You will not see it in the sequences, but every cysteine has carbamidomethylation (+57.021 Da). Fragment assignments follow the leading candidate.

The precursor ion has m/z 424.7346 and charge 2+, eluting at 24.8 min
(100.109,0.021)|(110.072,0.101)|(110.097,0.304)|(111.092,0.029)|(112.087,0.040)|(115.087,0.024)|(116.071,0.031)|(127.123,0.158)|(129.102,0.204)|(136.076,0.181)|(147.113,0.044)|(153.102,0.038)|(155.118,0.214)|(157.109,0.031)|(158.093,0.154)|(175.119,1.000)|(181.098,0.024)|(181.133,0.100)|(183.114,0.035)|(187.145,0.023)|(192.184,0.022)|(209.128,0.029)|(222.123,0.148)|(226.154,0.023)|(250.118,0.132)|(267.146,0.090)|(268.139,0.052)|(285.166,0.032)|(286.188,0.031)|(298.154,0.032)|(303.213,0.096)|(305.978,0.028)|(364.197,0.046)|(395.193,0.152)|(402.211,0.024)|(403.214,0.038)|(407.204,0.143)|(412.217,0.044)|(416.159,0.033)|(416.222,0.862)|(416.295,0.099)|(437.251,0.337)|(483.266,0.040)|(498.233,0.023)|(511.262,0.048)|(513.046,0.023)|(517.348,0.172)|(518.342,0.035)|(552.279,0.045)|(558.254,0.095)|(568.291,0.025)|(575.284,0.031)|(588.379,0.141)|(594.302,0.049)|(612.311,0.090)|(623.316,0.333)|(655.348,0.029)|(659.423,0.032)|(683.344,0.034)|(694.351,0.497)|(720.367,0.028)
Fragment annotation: {"175.119": "y1", "437.251": "y3", "552.279": "y4", "623.316": "y5", "694.351": "y6", "155.118": "b1", "226.154": "b2", "412.217": "b4", "575.284": "b5", "157.109": "y1-H2O", "158.093": "y1-NH3", "209.128": "b2-NH3", "395.193": "b4-NH3", "558.254": "b5-NH3", "127.123": "a1", "416.222": "p-NH3 2+", "112.087": "immonium R-NH3", "136.076": "immonium Y"}
Candidates:
1) [Delta:H(2)C(2)]-KAADYVR | probable
Mods: an acetaldehyde adduct on the N-terminus
Theoretical neutral mass: 847.4552 Da
Precursor error: -0.7 ppm
Backbone bonds with an ion: 6 of 6
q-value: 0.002
Observed mass: 847.455 Da
Order taken from the database: none

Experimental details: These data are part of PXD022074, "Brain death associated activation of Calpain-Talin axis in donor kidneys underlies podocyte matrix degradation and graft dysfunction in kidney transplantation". The sample was sourced from Homo sapiens. Cleavage enzyme: trypsin. MS instrument: Q Exactive HF.